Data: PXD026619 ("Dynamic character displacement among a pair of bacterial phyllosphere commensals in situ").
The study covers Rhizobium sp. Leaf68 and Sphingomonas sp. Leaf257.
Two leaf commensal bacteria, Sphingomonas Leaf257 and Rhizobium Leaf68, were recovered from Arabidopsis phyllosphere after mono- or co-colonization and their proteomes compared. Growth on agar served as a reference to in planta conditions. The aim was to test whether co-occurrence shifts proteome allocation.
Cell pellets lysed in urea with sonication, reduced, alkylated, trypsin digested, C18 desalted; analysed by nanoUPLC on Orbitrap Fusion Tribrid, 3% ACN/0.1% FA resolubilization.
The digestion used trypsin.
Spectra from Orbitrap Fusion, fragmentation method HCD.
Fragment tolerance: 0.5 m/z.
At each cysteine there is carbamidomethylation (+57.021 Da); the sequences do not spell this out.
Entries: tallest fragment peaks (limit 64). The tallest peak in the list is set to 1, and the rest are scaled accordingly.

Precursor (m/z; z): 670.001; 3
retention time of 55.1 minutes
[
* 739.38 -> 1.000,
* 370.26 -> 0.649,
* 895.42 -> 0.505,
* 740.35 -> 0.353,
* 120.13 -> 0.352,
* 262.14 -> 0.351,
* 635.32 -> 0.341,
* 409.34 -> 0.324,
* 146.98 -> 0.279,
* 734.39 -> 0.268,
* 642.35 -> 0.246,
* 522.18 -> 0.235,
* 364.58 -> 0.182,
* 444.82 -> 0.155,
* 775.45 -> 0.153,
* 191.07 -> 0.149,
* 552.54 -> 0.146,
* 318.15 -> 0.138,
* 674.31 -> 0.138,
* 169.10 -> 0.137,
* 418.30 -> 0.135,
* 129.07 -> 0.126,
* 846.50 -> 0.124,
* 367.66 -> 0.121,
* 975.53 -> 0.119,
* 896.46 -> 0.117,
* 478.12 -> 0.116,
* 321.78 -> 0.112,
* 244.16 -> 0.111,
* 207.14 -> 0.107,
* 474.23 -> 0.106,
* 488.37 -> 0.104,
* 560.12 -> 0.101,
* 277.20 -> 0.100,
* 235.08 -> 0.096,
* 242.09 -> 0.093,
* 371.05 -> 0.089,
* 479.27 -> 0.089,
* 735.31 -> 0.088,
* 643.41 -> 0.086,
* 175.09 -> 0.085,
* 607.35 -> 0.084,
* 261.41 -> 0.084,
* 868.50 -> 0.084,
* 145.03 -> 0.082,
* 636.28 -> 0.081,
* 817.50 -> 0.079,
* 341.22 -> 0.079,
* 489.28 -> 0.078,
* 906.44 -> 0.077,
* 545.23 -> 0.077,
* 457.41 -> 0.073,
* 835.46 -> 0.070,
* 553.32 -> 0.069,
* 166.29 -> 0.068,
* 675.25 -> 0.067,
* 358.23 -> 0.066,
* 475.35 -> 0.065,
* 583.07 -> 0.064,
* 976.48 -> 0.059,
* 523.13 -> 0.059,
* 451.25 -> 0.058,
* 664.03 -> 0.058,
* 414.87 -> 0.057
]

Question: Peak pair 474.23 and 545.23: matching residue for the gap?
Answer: The spacing comes out at 71.00. That corresponds to alanine (A), residue mass 71.04.

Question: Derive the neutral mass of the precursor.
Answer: That works out to 2006.981 Da: (m/z − 1.00728) × 3.

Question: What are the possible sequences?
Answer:
1) HGAGQAIVTASFEPPAPDSR, 0.99

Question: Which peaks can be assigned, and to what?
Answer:
m/z 120.13: F immonium
m/z 175.09: y1
m/z 244.16: y2-H2O
m/z 262.14: y2
m/z 318.15: b7(2+)
m/z 321.78: y6(2+)
m/z 367.66: b8(2+)
m/z 370.26: y7(2+)
m/z 418.30: b9(2+)
m/z 444.82: b10-H2O(2+)
m/z 451.25: b5
m/z 474.23: y4
m/z 488.37: b11-H2O(2+)
m/z 522.18: b6
m/z 523.13: b6 M+1
m/z 545.23: y5
m/z 607.35: a7
m/z 635.32: b7 or b13(2+)
m/z 642.35: y6
m/z 643.41: y6 M+1
m/z 664.03: precursor-H2O(3+)
m/z 734.39: b8
m/z 735.31: b8 M+1
m/z 739.38: y7
m/z 740.35: y7 M+1
m/z 817.50: b9-H2O
m/z 835.46: b9
m/z 868.50: y8
m/z 906.44: b10
m/z 975.53: b11-H2O

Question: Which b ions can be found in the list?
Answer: b5, b6, b7, b8, b9 and b10.

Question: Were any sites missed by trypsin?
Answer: None were missed.

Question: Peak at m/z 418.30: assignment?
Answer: The ion observed at m/z 418.30 is b9(2+). It represents the first 9 residues (HGAGQAIVT), charge 2+.

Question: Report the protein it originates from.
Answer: DNA repair protein RecN (recN, A0A7Y7QVC6, Sphingomonas sanguinis), residues 57 to 76 (other genes whose proteins hold it: 3).